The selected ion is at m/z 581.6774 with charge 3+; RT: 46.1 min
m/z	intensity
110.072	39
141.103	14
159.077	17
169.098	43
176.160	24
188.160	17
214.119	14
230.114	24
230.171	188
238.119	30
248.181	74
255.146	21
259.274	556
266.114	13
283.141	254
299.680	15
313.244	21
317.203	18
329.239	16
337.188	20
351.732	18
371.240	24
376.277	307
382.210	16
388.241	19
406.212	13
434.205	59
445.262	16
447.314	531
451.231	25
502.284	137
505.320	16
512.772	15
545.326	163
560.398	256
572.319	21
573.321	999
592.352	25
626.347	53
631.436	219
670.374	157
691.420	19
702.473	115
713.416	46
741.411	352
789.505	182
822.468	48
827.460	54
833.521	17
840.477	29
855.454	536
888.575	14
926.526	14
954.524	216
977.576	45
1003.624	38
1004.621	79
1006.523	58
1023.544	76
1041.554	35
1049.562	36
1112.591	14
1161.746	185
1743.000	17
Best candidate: (tmt)-SAGGAPANVSAAIAK(tmt) (0.99)
Mods: a TMT 6/10/11-plex tag on the N-terminus and a TMT 6/10/11-plex tag on K15 | Monoisotopic mass: 1742.0092 Da | Precursor error: +0.7 ppm | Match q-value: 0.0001 | Organism: Bacillus subtilis | Observed mass: 1742.010 Da | Residues the ladder does not order: none
Fragment matches: 141.103: int AP-CO, 159.077: int SA, 169.098: int AP, 214.119: int NV, 230.114: int SAA, 230.171: cleaved tag, 283.141: int PAN, 317.203: b1, 376.277: y1, 382.210: int PANV, 388.241: b2, 445.262: b3, 447.314: y2, 502.284: b4, 545.326: a5, 560.398: y3, 573.321: b5, 631.436: y4, 670.374: b6, 702.473: y5, 713.416: a7, 741.411: b7, 789.505: y6, 827.460: a8, 855.454: b8, 888.575: y7, 926.526: a9, 954.524: b9, 1023.544: b10-H2O, 1041.554: b10, 1112.591: b11

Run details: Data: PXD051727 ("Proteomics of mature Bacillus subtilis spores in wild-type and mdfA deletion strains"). Source species: Bacillus subtilis PY79. Sample conditions: strain: PY79; material: mature spores; extract: high pH reversed-phase peptide fraction; fraction: 5. Peptides were generated by digestion with trypsin. Instrument: Orbitrap Fusion.